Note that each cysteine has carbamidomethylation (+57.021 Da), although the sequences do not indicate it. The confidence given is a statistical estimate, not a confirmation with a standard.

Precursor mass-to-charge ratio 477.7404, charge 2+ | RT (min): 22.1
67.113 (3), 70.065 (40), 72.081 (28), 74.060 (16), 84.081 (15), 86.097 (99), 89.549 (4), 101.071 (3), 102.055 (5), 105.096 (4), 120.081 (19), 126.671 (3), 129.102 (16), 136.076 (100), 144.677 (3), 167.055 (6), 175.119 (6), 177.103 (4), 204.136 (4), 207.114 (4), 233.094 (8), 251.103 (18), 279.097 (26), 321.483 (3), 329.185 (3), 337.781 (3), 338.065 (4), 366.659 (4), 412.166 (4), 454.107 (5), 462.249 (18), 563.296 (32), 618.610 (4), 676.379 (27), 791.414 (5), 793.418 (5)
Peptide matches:
1) YDLTMVGR (very strong)
Molecular formula: C41H67N11O13S | From protein: Bifunctional DNA-directed RNA polymerase subunit beta-beta' (rpoBC, O25806) | Protein positions: 407-414 | Protein's organism: Helicobacter pylori | Observed mass: 953.466 Da | Order taken from the database: M5-G7
Interpreted peaks: Imm-Y 136.076, Imm-L/I 86.097, y(5) 563.296, Imm-V 72.081, y(6) 676.379, b(2) 279.097, y(4) 462.249, a(2) 251.103, Imm-T 74.060, int(TM) 233.094, y(1) 175.119, y(7) 791.414

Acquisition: The sample: organism: Helicobacter pylori. The proteins were cleaved with trypsin.